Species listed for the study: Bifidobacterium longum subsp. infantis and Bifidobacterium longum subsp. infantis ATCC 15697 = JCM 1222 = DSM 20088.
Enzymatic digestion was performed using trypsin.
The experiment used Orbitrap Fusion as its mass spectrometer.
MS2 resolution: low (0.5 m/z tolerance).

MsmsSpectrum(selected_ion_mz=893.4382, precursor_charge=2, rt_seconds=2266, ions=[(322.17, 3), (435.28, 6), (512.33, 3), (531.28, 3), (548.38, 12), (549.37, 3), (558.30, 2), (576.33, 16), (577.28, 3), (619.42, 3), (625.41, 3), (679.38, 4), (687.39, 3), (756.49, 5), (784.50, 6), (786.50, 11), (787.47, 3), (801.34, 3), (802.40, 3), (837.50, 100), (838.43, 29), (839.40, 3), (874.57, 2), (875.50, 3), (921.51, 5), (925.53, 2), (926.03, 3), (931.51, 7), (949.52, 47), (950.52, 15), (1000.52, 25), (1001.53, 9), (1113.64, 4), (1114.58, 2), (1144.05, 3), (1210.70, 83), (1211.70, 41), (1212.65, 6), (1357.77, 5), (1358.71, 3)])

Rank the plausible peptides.
1) LAEDFPLYPDLDQIH (prob. 0.99)

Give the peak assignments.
{"512.33": "y4", "625.41": "y5 +L", "837.50": "y7 +PD", "1000.52": "y8 +Y", "1113.64": "y9 +L", "1210.70": "y10 +P", "1357.77": "y11 +F", "679.38": "y11^2", "576.33": "b5", "786.50": "b7 +PL", "949.52": "b8 +Y", "558.30": "b5-H2O", "931.51": "b8-H2O", "548.38": "a5", "921.51": "a8", "577.28": "b5+i", "787.47": "b7+i", "838.43": "y7+i", "950.52": "b8+i", "1001.53": "y8+i", "1114.58": "y9+i", "1211.70": "y10+i", "1358.71": "y11+i"}

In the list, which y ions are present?
y4, y5, y7, y8, y9, y10 and y11.

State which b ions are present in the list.
b5, b7 and b8.

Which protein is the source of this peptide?
Serine hydroxymethyltransferase (glyA, B7GTL3, Bifidobacterium longum), residues 421 to 435.

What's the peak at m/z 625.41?
The peak at m/z 625.41 is assigned to y5, which represents the last 5 residues (LDQIH), charge 1+.